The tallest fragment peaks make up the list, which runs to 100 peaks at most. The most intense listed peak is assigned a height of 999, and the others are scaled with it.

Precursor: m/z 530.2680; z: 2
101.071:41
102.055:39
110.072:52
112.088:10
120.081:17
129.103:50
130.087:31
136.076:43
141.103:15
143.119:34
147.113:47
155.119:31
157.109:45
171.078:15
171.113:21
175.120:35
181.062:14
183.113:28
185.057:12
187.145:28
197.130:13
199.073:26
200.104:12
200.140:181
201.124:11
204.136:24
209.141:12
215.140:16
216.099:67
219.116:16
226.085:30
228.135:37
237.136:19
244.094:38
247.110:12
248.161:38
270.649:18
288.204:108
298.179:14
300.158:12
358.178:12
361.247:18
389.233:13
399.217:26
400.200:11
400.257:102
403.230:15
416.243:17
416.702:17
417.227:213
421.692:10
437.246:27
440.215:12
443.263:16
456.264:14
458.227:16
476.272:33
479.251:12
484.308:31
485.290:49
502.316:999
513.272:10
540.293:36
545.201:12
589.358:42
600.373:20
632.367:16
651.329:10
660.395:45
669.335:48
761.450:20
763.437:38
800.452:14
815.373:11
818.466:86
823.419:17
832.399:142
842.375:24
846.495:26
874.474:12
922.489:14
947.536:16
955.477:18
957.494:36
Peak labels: y1 (175.120), y2 (288.204), y3 (403.230), y4 (540.293), y4++ (270.649), y5 (669.335), y6 (832.399), y6++ (416.702), b2 (228.135), y1-H2O (157.109), y5-H2O (651.329), y6-NH3 (815.373), a2 (200.140), int(YEHD) (545.201), imm. E (102.055), imm. H (110.072), imm. R-NH3 (112.088), imm. Y (136.076)
Putative peptide: NIYEHDLR - secure, 99%
PTMs: none
Elemental formula: C46H70N14O15
Calculated mass: 1058.5145 Da
Matched intensity: 23%
Cleavages seen: 6 of 7
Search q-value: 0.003
From protein: Protein MSS51, mitochondrial (MSS51, P32335)
Protein positions: 129-136
Neutral mass: 1058.521 Da
Residues whose order the peaks leave open: N1-I2

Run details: organism=Saccharomyces cerevisiae. Conditions of this sample: material: mitochondria; genotype: fmp40 deletion; method: Orbitrap Exploris 480, DDA positive mode. Digestion: trypsin. MS/MS fragmentation: HCD.